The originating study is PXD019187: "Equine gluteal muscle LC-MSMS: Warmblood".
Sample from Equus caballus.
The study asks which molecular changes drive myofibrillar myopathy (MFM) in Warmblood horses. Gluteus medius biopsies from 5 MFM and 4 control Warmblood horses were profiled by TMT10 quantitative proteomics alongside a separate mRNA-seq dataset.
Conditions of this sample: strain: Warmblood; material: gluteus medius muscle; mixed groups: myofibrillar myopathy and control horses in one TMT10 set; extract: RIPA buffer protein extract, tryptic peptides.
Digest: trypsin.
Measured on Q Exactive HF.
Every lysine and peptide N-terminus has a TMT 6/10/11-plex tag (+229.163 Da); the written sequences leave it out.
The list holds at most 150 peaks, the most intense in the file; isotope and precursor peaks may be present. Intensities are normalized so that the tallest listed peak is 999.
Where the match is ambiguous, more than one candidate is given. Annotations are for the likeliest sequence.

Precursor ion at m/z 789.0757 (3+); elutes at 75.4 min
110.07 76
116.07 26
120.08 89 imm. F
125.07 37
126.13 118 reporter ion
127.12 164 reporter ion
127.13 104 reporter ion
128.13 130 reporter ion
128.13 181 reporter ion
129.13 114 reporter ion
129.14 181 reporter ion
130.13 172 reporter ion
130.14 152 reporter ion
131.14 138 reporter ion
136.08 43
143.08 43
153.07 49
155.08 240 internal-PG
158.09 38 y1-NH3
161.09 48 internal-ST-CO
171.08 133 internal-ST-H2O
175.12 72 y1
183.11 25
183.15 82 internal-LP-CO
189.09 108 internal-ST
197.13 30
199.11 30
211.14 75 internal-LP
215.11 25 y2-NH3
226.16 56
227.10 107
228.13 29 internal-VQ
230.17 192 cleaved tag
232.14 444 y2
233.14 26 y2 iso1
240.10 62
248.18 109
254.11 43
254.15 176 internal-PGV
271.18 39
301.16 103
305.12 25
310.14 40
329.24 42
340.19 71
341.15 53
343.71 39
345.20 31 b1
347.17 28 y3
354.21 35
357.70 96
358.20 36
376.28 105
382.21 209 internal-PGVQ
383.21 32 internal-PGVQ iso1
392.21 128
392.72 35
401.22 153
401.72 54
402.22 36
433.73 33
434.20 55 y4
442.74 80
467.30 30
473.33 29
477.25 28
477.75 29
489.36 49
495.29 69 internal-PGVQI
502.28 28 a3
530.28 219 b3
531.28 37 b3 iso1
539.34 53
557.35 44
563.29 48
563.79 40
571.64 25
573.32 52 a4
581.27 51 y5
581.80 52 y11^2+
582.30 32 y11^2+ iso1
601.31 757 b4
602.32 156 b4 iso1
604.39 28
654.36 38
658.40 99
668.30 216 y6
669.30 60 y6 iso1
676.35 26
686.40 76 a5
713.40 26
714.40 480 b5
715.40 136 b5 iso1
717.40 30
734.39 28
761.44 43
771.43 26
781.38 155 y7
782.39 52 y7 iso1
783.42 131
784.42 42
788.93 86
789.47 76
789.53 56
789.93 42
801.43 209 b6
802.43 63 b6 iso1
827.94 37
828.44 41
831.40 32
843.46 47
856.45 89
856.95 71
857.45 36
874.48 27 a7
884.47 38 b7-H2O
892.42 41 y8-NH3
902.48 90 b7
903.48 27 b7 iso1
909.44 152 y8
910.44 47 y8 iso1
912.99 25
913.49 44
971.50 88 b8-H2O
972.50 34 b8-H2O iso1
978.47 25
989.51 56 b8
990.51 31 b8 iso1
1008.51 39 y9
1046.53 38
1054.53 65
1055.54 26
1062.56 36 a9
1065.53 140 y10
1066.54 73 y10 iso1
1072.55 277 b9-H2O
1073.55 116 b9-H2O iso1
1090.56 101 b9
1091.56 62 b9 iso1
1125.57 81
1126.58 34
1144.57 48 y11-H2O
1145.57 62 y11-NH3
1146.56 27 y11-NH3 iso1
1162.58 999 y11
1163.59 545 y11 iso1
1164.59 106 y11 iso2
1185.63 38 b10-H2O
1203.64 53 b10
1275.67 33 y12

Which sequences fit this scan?
- DGQAISTSTLPGVQISFSDGR 99%

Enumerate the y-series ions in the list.
y1, y2, y3, y4, y5, y6, y7, y8, y9, y10, y11 and y12.